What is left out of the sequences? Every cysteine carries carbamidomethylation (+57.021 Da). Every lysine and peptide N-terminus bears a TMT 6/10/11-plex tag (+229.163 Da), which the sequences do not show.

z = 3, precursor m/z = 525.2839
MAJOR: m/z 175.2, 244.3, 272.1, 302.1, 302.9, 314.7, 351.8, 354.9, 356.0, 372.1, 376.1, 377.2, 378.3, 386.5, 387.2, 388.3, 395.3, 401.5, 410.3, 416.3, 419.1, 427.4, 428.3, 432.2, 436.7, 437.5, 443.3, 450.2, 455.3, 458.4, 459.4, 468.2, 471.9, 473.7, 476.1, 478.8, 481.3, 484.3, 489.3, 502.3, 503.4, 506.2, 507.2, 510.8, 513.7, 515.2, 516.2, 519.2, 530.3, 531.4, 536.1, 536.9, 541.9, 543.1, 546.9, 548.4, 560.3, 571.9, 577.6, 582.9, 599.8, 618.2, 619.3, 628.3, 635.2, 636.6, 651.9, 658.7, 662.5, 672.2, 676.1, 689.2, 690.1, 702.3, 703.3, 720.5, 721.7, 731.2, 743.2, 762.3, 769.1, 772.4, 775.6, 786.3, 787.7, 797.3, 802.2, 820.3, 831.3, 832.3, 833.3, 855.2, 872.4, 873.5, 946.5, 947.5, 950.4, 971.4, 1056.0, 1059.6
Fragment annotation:
  175.2 y1 +R
  272.1 y2 +P
  387.2 y3 +D
  515.2 y4 +Q
  628.3 y5 +L
  314.7 y5++
  743.2 y6 +D
  372.1 y6++
  872.4 y7 +E
  436.7 y7++
  971.4 y8 +V
  506.2 b2 +YI
  702.3 b4 +PV
  831.3 b5 +E
  416.3 b5++
  946.5 b6 +D
  473.7 b6++
  1059.6 b7 +L
  530.3 b7++
  651.9 b9++ +QD
  519.2 precursor-H2O+++
  388.3 y3 isotope
  516.2 y4 isotope
  703.3 b4 isotope
  873.5 y7 isotope
  947.5 b6 isotope
Match: YIPVEDLQDPR
Probability correct: 0.99
Elemental formula: C68[13C]4H113N16[15N]O22
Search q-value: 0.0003
Measured neutral mass: 1572.830 Da
Order taken from the database: Y1-I2

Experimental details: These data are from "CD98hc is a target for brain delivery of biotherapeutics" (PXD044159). Sample species: Homo sapiens. Proteins were digested with trypsin. The spectra come from Orbitrap Fusion, and fragmentation was by CID. Fragments were measured at unit resolution, so match them within 0.5 m/z.